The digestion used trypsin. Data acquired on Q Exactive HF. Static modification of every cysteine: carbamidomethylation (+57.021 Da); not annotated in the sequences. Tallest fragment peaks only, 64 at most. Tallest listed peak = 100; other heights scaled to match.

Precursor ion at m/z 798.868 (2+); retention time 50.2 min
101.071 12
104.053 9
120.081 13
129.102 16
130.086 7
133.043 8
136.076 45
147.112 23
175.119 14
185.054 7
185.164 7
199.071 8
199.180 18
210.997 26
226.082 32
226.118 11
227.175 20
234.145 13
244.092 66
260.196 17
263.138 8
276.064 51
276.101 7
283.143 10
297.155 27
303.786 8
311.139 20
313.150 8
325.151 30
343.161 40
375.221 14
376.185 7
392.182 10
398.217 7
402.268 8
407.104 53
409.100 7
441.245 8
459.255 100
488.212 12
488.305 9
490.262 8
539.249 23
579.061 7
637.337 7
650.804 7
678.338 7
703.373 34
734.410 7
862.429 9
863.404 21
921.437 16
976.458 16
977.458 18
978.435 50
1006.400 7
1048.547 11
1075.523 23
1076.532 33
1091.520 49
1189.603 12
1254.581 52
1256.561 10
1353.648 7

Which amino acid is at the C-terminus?
The residue is lysine (K).

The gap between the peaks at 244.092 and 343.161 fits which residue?
The difference is 99.069, which corresponds to valine (V), residue mass 99.068.

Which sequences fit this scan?
ENVYLDCPFPQSK (confident, 99%)

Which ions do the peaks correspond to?
101.071 is imm. Q, 120.081 is imm. F, 129.102 is y1-H2O, 130.086 is y1-NH3, 133.043 is imm. C(cam), 136.076 is imm. Y, 147.112 is y1, 226.082 is b2-H2O, 226.118 is internal-PQ, 234.145 is y2, 244.092 is b2, 263.138 is internal-VY, 276.064 is internal-DC, 313.150 is internal-PQS, 325.151 is b3-H2O, 343.161 is b3, 392.182 is internal-YLD, 441.245 is y4-H2O, 459.255 is y4, 488.212 is b4-H2O, 490.262 is internal-NVYL, 703.373 is y6, 863.404 is y7, 978.435 is y8, 1091.520 is y9, 1254.581 is y10, 1353.648 is y11

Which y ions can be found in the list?
y1, y2, y4, y6, y7, y8, y9, y10 and y11.